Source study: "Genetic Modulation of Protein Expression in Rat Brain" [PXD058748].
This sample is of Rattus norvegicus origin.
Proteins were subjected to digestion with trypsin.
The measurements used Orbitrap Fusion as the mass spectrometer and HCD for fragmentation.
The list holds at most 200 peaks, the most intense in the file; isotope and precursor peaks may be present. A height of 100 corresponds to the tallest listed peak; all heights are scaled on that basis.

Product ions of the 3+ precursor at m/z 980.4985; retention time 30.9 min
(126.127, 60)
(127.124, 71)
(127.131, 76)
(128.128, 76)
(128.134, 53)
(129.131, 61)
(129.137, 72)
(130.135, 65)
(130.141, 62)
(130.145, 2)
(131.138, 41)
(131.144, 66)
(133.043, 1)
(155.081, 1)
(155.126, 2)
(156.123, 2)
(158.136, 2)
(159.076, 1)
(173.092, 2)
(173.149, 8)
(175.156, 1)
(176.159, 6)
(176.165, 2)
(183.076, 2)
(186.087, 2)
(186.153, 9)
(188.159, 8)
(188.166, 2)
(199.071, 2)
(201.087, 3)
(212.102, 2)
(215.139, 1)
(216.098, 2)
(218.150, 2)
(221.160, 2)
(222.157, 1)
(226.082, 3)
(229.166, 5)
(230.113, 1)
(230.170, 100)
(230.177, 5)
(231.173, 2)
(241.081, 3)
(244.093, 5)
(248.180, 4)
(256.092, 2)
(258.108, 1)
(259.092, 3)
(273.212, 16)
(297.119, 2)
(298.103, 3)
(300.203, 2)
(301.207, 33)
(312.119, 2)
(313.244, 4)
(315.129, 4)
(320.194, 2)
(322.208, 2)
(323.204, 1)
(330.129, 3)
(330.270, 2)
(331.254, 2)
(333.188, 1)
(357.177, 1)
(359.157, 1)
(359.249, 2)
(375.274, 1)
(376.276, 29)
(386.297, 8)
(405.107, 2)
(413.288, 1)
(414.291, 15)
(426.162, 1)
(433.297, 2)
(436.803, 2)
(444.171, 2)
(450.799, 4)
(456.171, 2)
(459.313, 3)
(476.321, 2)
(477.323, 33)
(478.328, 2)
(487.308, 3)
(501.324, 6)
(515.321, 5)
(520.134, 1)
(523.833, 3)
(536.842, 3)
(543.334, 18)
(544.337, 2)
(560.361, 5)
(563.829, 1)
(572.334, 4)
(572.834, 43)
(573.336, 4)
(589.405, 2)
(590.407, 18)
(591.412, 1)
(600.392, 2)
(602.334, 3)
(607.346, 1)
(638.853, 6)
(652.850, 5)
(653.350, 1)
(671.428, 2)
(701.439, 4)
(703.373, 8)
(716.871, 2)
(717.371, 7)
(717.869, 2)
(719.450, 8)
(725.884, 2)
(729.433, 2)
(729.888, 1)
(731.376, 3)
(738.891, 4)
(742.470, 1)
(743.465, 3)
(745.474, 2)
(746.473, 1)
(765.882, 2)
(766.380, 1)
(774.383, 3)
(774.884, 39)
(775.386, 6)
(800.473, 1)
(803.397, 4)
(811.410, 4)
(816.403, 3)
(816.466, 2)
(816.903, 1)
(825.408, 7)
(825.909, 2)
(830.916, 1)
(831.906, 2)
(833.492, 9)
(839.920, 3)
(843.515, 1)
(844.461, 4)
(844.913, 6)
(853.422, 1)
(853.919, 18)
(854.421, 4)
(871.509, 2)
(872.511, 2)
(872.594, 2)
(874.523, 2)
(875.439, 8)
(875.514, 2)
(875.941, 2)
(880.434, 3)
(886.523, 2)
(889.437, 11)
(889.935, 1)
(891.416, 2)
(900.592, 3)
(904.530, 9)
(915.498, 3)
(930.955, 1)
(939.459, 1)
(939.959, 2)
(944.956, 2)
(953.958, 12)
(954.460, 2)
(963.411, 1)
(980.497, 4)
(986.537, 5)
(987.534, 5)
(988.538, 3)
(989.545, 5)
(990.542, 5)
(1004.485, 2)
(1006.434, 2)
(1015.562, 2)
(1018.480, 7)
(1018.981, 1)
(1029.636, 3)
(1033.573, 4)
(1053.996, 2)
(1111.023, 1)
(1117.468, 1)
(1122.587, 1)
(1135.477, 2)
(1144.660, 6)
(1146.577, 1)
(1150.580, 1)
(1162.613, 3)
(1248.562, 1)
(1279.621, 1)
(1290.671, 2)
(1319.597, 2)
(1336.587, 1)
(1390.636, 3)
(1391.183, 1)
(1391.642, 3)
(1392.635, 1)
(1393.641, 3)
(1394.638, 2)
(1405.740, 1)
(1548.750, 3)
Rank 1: [TMT6plex]-AIEK[TMT6plex]EDC[Carbamidomethyl]EDTGAEEANELTK[TMT6plex] (99%)
Precursor mass error: +1.7 ppm
Cleavages seen: 19 of 19
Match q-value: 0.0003
From protein: Adenylate cyclase type 9 (Adcy9, M0R5U4)
Neutral mass: 2938.474 Da
Residues whose order the peaks leave open: none
Fragment annotation: 126.127 reporter, 127.124 reporter, 127.131 reporter, 128.128 reporter, 128.134 reporter, 129.131 reporter, 129.137 reporter, 130.135 reporter, 130.141 reporter, 130.145 reporter, 131.138 reporter, 131.144 reporter, 133.043 C(cam) immonium, 159.076 int(TG), 173.092 int(AE-CO), 183.076 int(AE-H2O), 186.087 int(AN), 201.087 int(AE), 212.102 int(TGA-H2O), 215.139 int(LT), 216.098 int(NE-CO), 226.082 int(NE-H2O), 230.113 int(TGA), 230.170 cleaved tag, 231.173 cleaved tag isotope, 241.081 int(EE-H2O), 244.093 int(NE), 258.108 int(GAE), 259.092 int(EE), 273.212 a1, 297.119 int(EAN-H2O), 301.207 b1, 312.119 int(AEE-H2O), 315.129 int(EAN), 330.129 int(AEE), 357.177 int(NEL), 359.157 int(TGAE), 359.249 y1-NH3, 376.276 y1, 386.297 a2, 405.107 int(EDC[Carbamidomethyl]), 414.291 b2, 444.171 int(EEAN), 450.799 b4(2+), 459.313 y2-H2O, 477.323 y2, 478.328 y2 isotope, 487.308 int(EK[TMT6plex]), 515.321 b5(2+), 520.134 int(DC[Carbamidomethyl]ED), 543.334 b3, 544.337 b3 isotope, 563.829 b6-H2O(2+), 572.834 b6(2+), 573.336 b6(2+) isotope, 590.407 y3, 591.412 y3 isotope, 600.392 int(IEK[TMT6plex]), 602.334 int(K[TMT6plex]ED), 652.850 b7(2+), 653.350 b7(2+) isotope, 701.439 y4-H2O, 717.371 b8(2+), 717.869 b8(2+) isotope, 719.450 y4, 729.433 int(IEK[TMT6plex]E), 731.376 int(EK[TMT6plex]ED), 765.882 b9-H2O(2+), 766.380 b9-H2O(2+) isotope, 774.884 b9(2+), 775.386 b9(2+) isotope, 816.403 b10-H2O(2+), 816.466 y5-NH3, 816.903 b10-H2O(2+) isotope, 825.408 b10(2+), 825.909 b10(2+) isotope, 833.492 y5, 844.913 b11-H2O(2+), 853.919 b11(2+), 854.421 b11(2+) isotope, 872.594 a4, 880.434 b12-H2O(2+), 886.523 y6-H2O, 889.437 b12(2+), 889.935 b12(2+) isotope, 900.592 b4, 904.530 y6, 944.956 b13-H2O(2+), 953.958 b13(2+), 954.460 b13(2+) isotope, 980.497 prec(3+), 1015.562 y7-H2O, 1018.480 b14(2+), 1018.981 b14(2+) isotope, 1029.636 b5, 1033.573 y7, 1053.996 b15(2+), 1111.023 b16(2+), 1144.660 b6, 1162.613 y8, 1290.671 y10, 1548.750 b9